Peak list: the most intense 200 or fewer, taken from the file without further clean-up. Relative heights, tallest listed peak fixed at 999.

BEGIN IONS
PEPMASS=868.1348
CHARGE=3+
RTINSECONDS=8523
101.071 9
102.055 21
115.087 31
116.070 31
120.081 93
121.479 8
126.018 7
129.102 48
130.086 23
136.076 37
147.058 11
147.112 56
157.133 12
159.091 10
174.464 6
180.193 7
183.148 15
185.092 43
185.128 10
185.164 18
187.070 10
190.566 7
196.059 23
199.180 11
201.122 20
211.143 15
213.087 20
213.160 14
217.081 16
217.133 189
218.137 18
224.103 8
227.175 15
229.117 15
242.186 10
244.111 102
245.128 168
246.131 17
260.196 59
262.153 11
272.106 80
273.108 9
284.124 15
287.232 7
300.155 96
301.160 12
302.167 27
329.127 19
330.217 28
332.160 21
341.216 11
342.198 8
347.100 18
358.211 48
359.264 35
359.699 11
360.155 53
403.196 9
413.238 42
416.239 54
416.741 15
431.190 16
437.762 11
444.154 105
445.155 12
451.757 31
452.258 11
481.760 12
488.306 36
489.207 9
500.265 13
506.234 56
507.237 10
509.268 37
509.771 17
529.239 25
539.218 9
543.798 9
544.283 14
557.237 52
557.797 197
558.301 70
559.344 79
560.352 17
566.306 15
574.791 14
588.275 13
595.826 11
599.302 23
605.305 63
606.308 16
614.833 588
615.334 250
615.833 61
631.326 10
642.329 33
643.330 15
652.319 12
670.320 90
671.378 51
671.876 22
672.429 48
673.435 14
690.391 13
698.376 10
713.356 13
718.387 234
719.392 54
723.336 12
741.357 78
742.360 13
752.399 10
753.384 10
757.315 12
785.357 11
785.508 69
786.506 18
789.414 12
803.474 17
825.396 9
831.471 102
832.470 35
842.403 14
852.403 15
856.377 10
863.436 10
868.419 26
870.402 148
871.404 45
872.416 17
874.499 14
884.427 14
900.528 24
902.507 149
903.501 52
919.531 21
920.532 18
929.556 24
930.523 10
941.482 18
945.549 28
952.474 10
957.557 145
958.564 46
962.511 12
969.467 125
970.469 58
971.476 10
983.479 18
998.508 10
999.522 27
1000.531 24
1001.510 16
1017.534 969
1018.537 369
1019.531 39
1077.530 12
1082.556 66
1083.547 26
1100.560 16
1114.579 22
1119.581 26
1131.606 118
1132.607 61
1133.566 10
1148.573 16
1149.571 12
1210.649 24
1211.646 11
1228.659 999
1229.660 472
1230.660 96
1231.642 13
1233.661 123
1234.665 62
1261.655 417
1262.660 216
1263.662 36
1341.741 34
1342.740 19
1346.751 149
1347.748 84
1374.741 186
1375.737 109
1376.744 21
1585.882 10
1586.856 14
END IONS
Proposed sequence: SRFDVILADPFIPC(pam)GDLLAEVLK (probable, 90%)
Molecular formula: C120H192N28O34S
Calculated mass: 2601.3876 Da
Precursor mass error: -1.9 ppm
Intensity explained: 84%
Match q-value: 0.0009
Species: Mus musculus
Measured neutral mass: 2601.383 Da
Order not fixed by the main ion series: S1-D4, G15-D16
What each peak is: 147.112 [y1], 260.196 [y2], 359.264 [y3], 488.306 [y4], 559.344 [y5], 672.429 [y6], 785.508 [y7], 957.557 [y9], 1131.606 [y10], 566.306 [y10++], 1228.659 [y11], 614.833 [y11++], 1341.741 [y12], 671.378 [y12++], 506.234 [b4], 605.305 [b5], 718.387 [b6], 359.699 [b6++], 831.471 [b7], 416.239 [b7++], 902.507 [b8], 451.757 [b8++], 1017.534 [b9], 509.268 [b9++], 1114.579 [b10], 557.797 [b10++], 1261.655 [b11], 631.326 [b11++], 1374.741 [b12], 129.102 [y1-H2O], 130.086 [y1-NH3], 242.186 [y2-H2O], 1210.649 [y11-H2O], 489.207 [b4-NH3], 588.275 [b5-NH3], 999.522 [b9-H2O], 500.265 [b9-H2O++], 690.391 [a6], 803.474 [a7], 1233.661 [a11], 1346.751 [a12], 157.133 [int LA-CO], 183.148 [int IP-CO], 185.092 [int DP-CO], 185.128 [int LA], 185.164 [int VI-CO], 187.070 [int AD], 199.180 [int IL-CO], 201.122 [int DL-CO], 211.143 [int IP], 213.087 [int DP], 213.160 [int VI], 217.133 [int PF-CO], 227.175 [int IL], 229.117 [int DL], 244.111 [int PC(pam)-CO], 245.128 [int PF], 272.106 [int PC(pam)], 284.124 [int ADP], 300.155 [int LAD], 329.127 [int PC(pam)G], 347.100 [int C(pam)GD], 358.211 [int PFI], 360.155 [int DPF], 413.238 [int ILAD], 431.190 [int ADPF], 444.154 [int PC(pam)GD], 557.237 [int PC(pam)GDL], 670.320 [int PC(pam)GDLL], 102.055 [immonium E], 120.081 [immonium F], 218.137 [int PF-CO iso1], 246.131 [int PF iso1], 273.108 [int PC(pam) iso1], 301.160 [int LAD iso1], 416.741 [b7++ iso1], 445.155 [int PC(pam)GD iso1], 452.258 [b8++ iso1], 507.237 [b4 iso1], 509.771 [b9++ iso1], 558.301 [b10++ iso1], 560.352 [y5 iso1], 606.308 [b5 iso1], 615.334 [y11++ iso1], 615.833 [y11++ iso2], 671.876 [y12++ iso1], 673.435 [y6 iso1], 719.392 [b6 iso1], 786.506 [y7 iso1], 832.470 [b7 iso1], 958.564 [y9 iso1], 1000.531 [b9-H2O iso1], 1018.537 [b9 iso1], 1019.531 [b9 iso2], 1132.607 [y10 iso1], 1211.646 [y11-H2O iso1], 1229.660 [y11 iso1], 1230.660 [y11 iso2], 1234.665 [a11 iso1], 1262.660 [b11 iso1], 1263.662 [b11 iso2], 1342.740 [y12 iso1], 1347.748 [a12 iso1], 1375.737 [b12 iso1], 1376.744 [b12 iso2]

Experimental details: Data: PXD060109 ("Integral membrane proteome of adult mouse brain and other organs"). The origin of the sample is Mus musculus. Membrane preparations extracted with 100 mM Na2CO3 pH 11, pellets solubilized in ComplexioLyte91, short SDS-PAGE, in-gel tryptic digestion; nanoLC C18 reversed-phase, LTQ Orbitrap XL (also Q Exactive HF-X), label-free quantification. Recorded for this sample: genotype: wild type; material: intestine; extract: integral membrane fraction (carbonate-extracted); time: adult. Proteolysis: trypsin.